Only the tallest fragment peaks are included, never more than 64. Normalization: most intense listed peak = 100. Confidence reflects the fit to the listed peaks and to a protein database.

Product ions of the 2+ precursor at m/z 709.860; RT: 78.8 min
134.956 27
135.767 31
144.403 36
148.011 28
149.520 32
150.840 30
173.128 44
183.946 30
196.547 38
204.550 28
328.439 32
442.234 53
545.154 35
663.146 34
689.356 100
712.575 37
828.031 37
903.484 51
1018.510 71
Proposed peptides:
- ASLEDTLGNTELR (high, 90%)
PTMs: none | Theoretical neutral mass: 1417.7049 Da | Matched intensity: 29% | Backbone bonds with an ion: 3 of 12 | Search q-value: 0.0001 | Protein: Keratin 18b (LOC115584132, A0A671XAV3) | Protein positions: 327-339 | Protein's organism: Sparus aurata | Neutral mass: 1417.705 Da
Fragment matches: y6 at 689.36, y8 at 903.48, y9 at 1018.51

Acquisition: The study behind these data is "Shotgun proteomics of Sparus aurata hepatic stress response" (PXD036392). Species of origin: Sparus aurata. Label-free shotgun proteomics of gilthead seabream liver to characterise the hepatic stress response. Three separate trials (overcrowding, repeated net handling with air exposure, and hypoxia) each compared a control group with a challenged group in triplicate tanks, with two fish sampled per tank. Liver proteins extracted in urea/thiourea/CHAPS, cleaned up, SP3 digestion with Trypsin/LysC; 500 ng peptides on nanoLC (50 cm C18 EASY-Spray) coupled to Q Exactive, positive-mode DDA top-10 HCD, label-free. Sample details: material: liver; trial: hypoxia; time: 48 h. Protein digestion was performed with trypsin. Which instrument? Q Exactive.